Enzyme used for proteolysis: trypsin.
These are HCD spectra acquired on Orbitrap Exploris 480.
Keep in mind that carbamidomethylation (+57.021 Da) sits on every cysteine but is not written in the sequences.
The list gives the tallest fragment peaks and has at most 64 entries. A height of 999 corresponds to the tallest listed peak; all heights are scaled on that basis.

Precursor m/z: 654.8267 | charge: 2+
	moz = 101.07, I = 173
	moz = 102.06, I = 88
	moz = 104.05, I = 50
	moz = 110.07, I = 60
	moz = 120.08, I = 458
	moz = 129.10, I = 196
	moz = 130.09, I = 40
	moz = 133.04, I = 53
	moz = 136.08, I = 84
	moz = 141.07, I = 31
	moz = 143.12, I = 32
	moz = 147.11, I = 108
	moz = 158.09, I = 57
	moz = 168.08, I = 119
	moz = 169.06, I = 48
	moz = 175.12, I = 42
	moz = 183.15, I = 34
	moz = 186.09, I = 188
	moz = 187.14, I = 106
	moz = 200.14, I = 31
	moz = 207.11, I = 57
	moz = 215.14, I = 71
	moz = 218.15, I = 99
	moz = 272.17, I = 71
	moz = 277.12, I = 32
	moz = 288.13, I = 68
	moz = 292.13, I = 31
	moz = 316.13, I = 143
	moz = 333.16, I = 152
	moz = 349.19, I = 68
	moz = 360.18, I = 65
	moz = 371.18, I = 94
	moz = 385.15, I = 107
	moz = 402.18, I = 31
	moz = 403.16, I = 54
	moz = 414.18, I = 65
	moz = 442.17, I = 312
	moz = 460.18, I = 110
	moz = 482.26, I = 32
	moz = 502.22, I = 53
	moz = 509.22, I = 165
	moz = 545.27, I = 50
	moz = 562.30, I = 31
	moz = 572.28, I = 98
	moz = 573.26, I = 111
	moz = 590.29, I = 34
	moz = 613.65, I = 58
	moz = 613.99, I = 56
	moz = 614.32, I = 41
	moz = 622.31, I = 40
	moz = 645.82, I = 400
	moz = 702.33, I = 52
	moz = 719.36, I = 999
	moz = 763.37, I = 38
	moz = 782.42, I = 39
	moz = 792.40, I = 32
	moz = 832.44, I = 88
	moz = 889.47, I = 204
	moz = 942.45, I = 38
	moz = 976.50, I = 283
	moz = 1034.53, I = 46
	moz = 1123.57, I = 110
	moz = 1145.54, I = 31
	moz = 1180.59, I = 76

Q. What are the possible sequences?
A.
* QGFSGLPICMAK	99%

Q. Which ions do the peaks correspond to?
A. 147.11 [y(1)], 218.15 [y(2)], 349.19 [y(3)], 509.22 [y(4)], 622.31 [y(5)], 719.36 [y(6)], 360.18 [y(6)++], 832.44 [y(7)], 889.47 [y(8)], 976.50 [y(9)], 1123.57 [y(10)], 1180.59 [y(11)], 186.09 [b(2)], 333.16 [b(3)], 590.29 [b(6)], 129.10 [y(1)-H2O], 130.09 [y(1)-NH3], 200.14 [y(2)-H2O], 702.33 [y(6)-NH3], 168.08 [b(2)-H2O], 169.06 [b(2)-NH3], 316.13 [b(3)-NH3], 402.18 [b(4)-H2O], 403.16 [b(4)-NH3], 460.18 [b(5)-NH3], 572.28 [b(6)-H2O], 782.42 [b(8)-H2O], 942.45 [b(9)-H2O], 101.07 [a(1)], 158.09 [a(2)], 562.30 [a(6)], 645.82 [prec-H2O++], 292.13 [int. GFS], 371.18 [int. PIC], 502.22 [int. PICM], 104.05 [M immonium], 120.08 [F immonium], 133.04 [C(cam) immonium]